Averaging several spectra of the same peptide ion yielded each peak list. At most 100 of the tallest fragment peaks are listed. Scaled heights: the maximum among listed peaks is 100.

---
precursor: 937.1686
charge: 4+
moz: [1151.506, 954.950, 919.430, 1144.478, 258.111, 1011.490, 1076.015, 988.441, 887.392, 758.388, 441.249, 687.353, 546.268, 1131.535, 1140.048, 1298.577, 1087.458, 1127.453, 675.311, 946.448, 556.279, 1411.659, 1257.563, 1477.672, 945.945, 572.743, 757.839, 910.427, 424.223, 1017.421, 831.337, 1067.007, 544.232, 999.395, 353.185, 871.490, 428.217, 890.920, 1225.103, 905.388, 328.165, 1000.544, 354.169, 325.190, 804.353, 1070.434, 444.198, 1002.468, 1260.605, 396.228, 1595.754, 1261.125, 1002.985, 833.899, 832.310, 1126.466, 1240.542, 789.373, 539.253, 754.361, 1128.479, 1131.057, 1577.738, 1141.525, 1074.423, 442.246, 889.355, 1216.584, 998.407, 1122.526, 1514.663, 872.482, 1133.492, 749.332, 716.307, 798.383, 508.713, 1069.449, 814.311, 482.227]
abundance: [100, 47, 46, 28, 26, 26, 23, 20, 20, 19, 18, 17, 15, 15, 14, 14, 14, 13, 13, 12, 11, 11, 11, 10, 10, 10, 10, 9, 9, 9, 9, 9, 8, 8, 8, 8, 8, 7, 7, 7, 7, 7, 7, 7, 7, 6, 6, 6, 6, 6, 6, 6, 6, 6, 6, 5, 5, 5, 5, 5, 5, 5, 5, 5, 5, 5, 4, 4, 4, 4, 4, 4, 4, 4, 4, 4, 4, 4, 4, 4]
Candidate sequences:
- AALNADC(+57.02)DGQAGLQELAGNATMLFYMTEEGQEGRN 0.90
Modifications: carbamidomethylation on C7 | Chemical formula: C154H241N45O58S3 | Cleavages seen: 9 of 34 | Protein: 1,4-dihydroxy-2-naphthoyl-CoA synthase (menB, P0ABU0) | Protein positions: 234-268 | Residues whose order the peaks leave open: A2-A5, G9-A11, Q14-E15, L16-N35
Ion assignments: 353.185 b4-NH3, 424.223 b5-NH3, 428.217 int(GLQE), 441.249 b5, 442.246 b5 13C, 539.253 b6-NH3, 556.279 b6, 716.307 b7, 814.311 b8-NH3, 831.337 b8, 919.430 y34^4, 998.407 b10-H2O, 999.395 b10-NH3, 1069.449 b11-H2O, 1070.434 b11-NH3, 1087.458 b11, 1126.466 b12-H2O, 1127.453 b12-NH3, 1144.478 b12, 1240.542 b13-NH3, 1257.563 b13, 1514.663 b15

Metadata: Taxon: Escherichia coli. Note that fragmentation was by HCD.